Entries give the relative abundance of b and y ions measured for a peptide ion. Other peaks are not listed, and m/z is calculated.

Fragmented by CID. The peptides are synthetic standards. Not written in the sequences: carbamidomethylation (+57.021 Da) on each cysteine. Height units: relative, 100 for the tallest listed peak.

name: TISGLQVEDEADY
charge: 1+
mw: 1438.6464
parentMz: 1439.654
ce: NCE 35
M/Z|Relative intensity|Ion
472.277|2|b5
497.188|1|y4
600.335|4|b6
612.215|1|y5
699.404|17|b7
741.257|3|y6
828.446|13|b8
840.326|18|y7
943.473|22|b9
968.384|15|y8
1072.516|33|b10
1081.468|5|y9
1138.490|8|y10
1143.553|39|b11
1225.522|43|y11
1258.580|100|b12
1338.606|1|y12
$$$$

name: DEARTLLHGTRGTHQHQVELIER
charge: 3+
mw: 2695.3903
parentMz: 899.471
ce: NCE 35
M/Z|Relative intensity|Ion
287.135|2|b5++
304.162|3|y2
316.114|1|b3
330.190|1|y5++
379.724|1|y6++
400.219|2|b7++
417.246|4|y3
472.215|9|b4
497.259|3|b9++
512.283|4|y8++
530.330|38|y4
547.783|2|b10++
573.263|1|b5
576.312|2|y9++
644.841|5|y10++
654.344|3|b12++
659.372|9|y5
686.347|8|b6
695.365|6|y11++
704.868|5|b13++
723.876|17|y12++
758.441|21|y6
773.398|13|b14++
799.431|14|b7
801.927|8|y13++
837.427|24|b15++
852.450|10|y14++
880.961|84|y15++
886.499|22|y7
905.956|10|b16++
936.490|11|b8
949.491|41|y16++
969.986|10|b17++
993.511|4|b9
1006.033|26|y17++
1019.520|5|b18++
1023.558|41|y8
1062.575|26|y18++
1084.041|64|b19++
1094.559|3|b10
1113.099|61|y19++
1140.583|18|b20++
1151.617|15|y9
1191.149|16|y20++
1197.125|13|b21++
1226.668|2|y21++
1250.660|4|b11
1261.647|100|b22++
1288.676|7|y10
1307.682|1|b12
1389.723|5|y11
1446.745|17|y12
$$$$

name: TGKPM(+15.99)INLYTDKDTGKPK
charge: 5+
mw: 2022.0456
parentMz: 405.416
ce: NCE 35
M/Z|Relative intensity|Ion
124.758|1|y3+++
144.089|1|b3++
147.113|2|y1
159.076|2|b2
215.145|2|y4++
215.790|1|y6+++
244.166|11|y2
258.489|5|y7+++
265.668|47|y5++
287.171|3|b3
296.831|3|y8+++
322.675|4|b6++
323.182|4|y6++
330.514|13|y9+++
372.261|5|y3
379.697|22|b7++
384.224|9|b4
384.868|14|y10+++
387.229|22|y7++
422.563|16|y11+++
429.282|6|y4
436.239|41|b8++
444.743|20|y8++
460.239|10|b12+++
460.577|10|y12+++
495.267|100|y9++
498.582|30|b13+++
517.771|3|b9++
530.330|4|y5
531.260|3|b5
532.264|2|b14+++
547.284|1|y14+++
551.271|3|b15+++
568.294|12|b10++
576.798|43|y10++
579.634|30|y15+++
593.970|1|b16+++
622.333|1|y16+++
626.321|2|b17+++
633.340|9|y11++
641.340|1|y17+++
644.344|3|b6
645.357|5|y6
689.855|1|b12++
690.362|3|y12++
747.369|1|b13++
758.387|5|b7
773.452|1|y7
797.893|1|b14++
871.471|1|b8
888.479|1|y8
890.451|1|b16++
989.526|1|y9
1034.534|1|b9
$$$$

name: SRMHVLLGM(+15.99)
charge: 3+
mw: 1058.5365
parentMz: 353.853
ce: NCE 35
M/Z|Relative intensity|Ion
122.574|1|b2++
166.053|8|y1
188.094|1|b3++
223.075|3|y2
244.140|1|b2
256.624|2|b4++
306.158|4|b5++
336.159|3|y3
343.189|1|y6++
362.700|5|b6++
375.181|3|b3
419.242|14|b7++
447.753|100|b8++
486.760|1|y8++
512.240|2|b4
548.311|1|y5
611.308|1|b5
685.370|1|y6
724.392|1|b6
$$$$

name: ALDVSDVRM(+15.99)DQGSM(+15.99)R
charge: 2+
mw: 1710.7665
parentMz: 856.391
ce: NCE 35
M/Z|Relative intensity|Ion
300.155|2|b3
322.154|1|y2
399.224|2|b4
409.186|1|y3
466.208|3|y4
486.256|1|b5
502.247|1|b9++
506.719|2|y8++
556.253|74|y9++
594.266|66|y5
601.283|4|b6
613.766|3|y10++
652.301|1|b12++
657.282|2|y11++
695.817|1|b13++
700.351|4|b7
706.816|50|y12++
709.293|3|y6
764.330|7|y13++
769.335|1|b14++
820.872|2|y14++
856.329|1|y7
856.452|1|b8
1003.488|2|b9
1012.430|1|y8
1111.498|3|y9
1118.515|100|b10
1226.525|1|y10
1246.573|3|b11
1303.595|1|b12
1313.557|1|y11
1390.627|1|b13
1412.626|1|y12
1537.662|2|b14
$$$$

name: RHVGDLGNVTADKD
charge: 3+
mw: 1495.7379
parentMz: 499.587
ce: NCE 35
M/Z|Relative intensity|Ion
197.121|3|b3++
225.632|1|b4++
262.140|5|y2
275.129|4|y5++
283.146|19|b5++
294.167|4|b2
324.664|2|y6++
339.688|24|b6++
368.198|18|b7++
377.167|12|y3
381.685|4|y7++
393.236|5|b3
410.196|5|y8++
425.220|100|b8++
448.204|24|y4
450.257|5|b4
466.738|6|y9++
474.754|96|b9++
524.251|1|y10++
525.278|26|b10++
549.251|93|y5
552.762|3|y11++
560.797|9|b11++
565.284|13|b5
602.296|6|y12++
618.310|25|b12++
648.320|17|y6
678.368|6|b6
682.357|21|b13++
735.390|9|b7
762.363|5|y7
819.384|12|y8
849.433|10|b8
932.468|2|y9
948.501|4|b9
1047.495|1|y10
1049.549|1|b10
1104.517|1|y11
1120.586|1|b11
$$$$

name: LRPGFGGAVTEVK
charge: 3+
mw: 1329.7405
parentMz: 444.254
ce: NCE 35
M/Z|Relative intensity|Ion
147.113|3|y1
184.126|1|b3++
188.116|1|y3++
238.639|1|y4++
246.181|14|y2
270.192|14|b2
286.171|4|b5++
288.174|21|y5++
314.682|18|b6++
323.692|8|y6++
343.193|21|b7++
352.203|12|y7++
367.245|1|b3
375.224|8|y3
378.711|100|b8++
380.714|15|y8++
424.267|3|b4
428.245|86|b9++
454.248|1|y9++
476.271|77|y4
478.769|12|b10++
531.285|24|y11++
543.291|18|b11++
571.335|15|b5
575.340|58|y5
592.825|12|b12++
609.336|3|y12++
628.357|14|b6
646.377|8|y6
685.378|10|b7
703.398|6|y7
756.415|20|b8
760.420|5|y8
855.484|1|b9
907.488|1|y9
$$$$

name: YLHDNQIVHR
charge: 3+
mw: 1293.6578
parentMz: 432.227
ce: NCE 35
M/Z|Relative intensity|Ion
156.593|2|y2++
175.119|8|y1
206.127|5|y3++
262.669|3|y4++
265.124|1|b4++
277.155|12|b2
312.178|23|y2
322.145|3|b5++
326.698|2|y5++
383.720|7|y6++
386.175|16|b6++
411.246|100|y3
414.214|19|b3
441.233|6|y7++
442.717|4|b7++
492.251|2|b8++
509.762|85|y8++
524.330|19|y4
529.241|6|b4
566.305|12|y9++
643.283|3|b5
652.389|2|y5
766.432|2|y6
771.342|25|b6
881.459|1|y7
884.426|5|b7
983.495|1|b8
$$$$

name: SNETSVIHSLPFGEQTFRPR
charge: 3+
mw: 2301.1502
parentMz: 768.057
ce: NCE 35
M/Z|Relative intensity|Ion
272.172|2|y2
288.174|1|y4++
331.125|4|b3
402.727|4|y6++
428.273|2|y3
432.173|3|b4
467.249|2|y7++
478.228|1|b9++
495.759|3|y8++
519.205|3|b5
569.294|4|y9++
575.341|2|y4
583.296|10|b11++
617.820|14|y10++
618.273|22|b6
674.362|20|y11++
676.389|7|y5
685.341|5|b13++
717.878|50|y12++
731.357|7|b7
786.408|88|y13++
804.448|4|y6
842.950|100|y14++
864.415|5|b16++
868.416|9|b8
892.484|44|y15++
933.490|2|y7
936.000|68|y16++
955.448|5|b9
986.524|60|y17++
990.512|1|y8
1016.000|3|b18++
1051.045|19|y18++
1064.526|3|b19++
1068.532|4|b10
1137.580|3|y9
1165.585|1|b11
1234.633|1|y10
1312.653|1|b12
1347.717|1|y11
1369.675|1|b13
1434.749|1|y12
1498.717|1|b14
1571.808|1|y13
1626.776|1|b15
$$$$

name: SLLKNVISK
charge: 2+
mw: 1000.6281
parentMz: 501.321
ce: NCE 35
M/Z|Relative intensity|Ion
147.113|3|y1
201.123|29|b2
234.145|33|y2
314.207|8|b3
328.211|1|b6++
344.721|5|y6++
347.229|10|y3
401.263|100|y7++
428.269|2|b8++
442.302|2|b4
446.297|6|y4
457.805|16|y8++
556.345|4|b5
560.340|51|y5
655.414|18|b6
688.435|65|y6
768.498|37|b7
801.519|65|y7
855.530|12|b8
$$$$